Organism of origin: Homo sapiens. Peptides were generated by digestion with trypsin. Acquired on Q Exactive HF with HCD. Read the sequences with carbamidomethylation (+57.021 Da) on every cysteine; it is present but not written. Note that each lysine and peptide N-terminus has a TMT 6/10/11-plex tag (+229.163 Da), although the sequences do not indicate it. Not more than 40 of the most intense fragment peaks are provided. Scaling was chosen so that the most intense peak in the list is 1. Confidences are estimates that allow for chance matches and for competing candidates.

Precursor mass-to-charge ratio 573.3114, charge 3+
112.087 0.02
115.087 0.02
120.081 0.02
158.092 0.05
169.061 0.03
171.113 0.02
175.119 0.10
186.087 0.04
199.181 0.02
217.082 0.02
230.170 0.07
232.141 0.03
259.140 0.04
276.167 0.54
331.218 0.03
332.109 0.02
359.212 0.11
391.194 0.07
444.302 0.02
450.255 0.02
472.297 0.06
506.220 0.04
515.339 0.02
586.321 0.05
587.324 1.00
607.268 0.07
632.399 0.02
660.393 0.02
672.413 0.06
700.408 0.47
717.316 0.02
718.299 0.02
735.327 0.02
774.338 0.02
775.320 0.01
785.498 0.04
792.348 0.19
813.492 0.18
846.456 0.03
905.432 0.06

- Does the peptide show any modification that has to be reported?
  No modification to report.

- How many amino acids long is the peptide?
  Peptide length = 13 residues.

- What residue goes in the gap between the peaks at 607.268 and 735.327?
  gap=128.059; residue=glutamine (Q); residue mass=128.059

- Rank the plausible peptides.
  1. EIDLLLGQTDDTR (0.99)

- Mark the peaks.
  112.087: R-NH3 immonium
158.092: y1-NH3
171.113: int LG
175.119: y1
186.087: int GQ
217.082: int TD
230.170: tag ion
259.140: y2-NH3
276.167: y2
331.218: a1
332.109: int TDD
359.212: b1
391.194: y3
444.302: a2
472.297: b2
506.220: y4
587.324: b3
607.268: y5
672.413: a4
700.408: b4
717.316: y6-H2O
718.299: y6-NH3
735.327: y6
774.338: y7-H2O
775.320: y7-NH3
785.498: a5
792.348: y7
813.492: b5
905.432: y8

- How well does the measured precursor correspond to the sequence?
  With a calculated m/z of 573.3105, the error comes to +1.6 ppm.

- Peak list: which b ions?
  b1, b2, b3, b4 and b5.

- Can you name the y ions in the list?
  y1, y2, y3, y4, y5, y6, y7 and y8.